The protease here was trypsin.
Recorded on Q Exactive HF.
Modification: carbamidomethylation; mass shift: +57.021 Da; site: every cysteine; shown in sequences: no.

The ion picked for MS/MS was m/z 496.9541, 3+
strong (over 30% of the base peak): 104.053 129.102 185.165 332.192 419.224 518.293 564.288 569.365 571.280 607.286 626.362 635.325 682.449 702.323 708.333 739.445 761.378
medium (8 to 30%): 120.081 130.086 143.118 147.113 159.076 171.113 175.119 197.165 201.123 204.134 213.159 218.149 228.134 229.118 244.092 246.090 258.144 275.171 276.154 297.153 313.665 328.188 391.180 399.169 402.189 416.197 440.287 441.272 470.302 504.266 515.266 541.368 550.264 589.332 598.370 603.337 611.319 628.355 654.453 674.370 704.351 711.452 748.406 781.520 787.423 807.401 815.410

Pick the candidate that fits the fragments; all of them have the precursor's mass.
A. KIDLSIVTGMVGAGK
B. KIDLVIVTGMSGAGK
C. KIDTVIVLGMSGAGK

The answer is B. Matched b and y ions per candidate: 5 for A, 13 for B and 8 for C.

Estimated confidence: near certain, 99%
Labelled peaks:
147.113,y1 +K
204.134,y2 +G
275.171,y3 +A
332.192,y4 +G
419.224,y5 +S
550.264,y6 +M
607.286,y7 +G
708.333,y8 +T
807.401,y9 +V
470.302,b4
569.365,b5 +V
682.449,b6 +I
781.520,b7 +V
129.102,y1-H2O
130.086,y1-NH3
258.144,y3-NH3
541.368,a5
654.453,a6
328.188,int(DLV)
441.272,int(IDLV)
104.053,M immonium
Likely also present: IVLNMGVGDAVSNAK (3+), giving b2 213.159, y2 218.149, b4 440.287, y5 518.293, y6 589.332, y8 761.378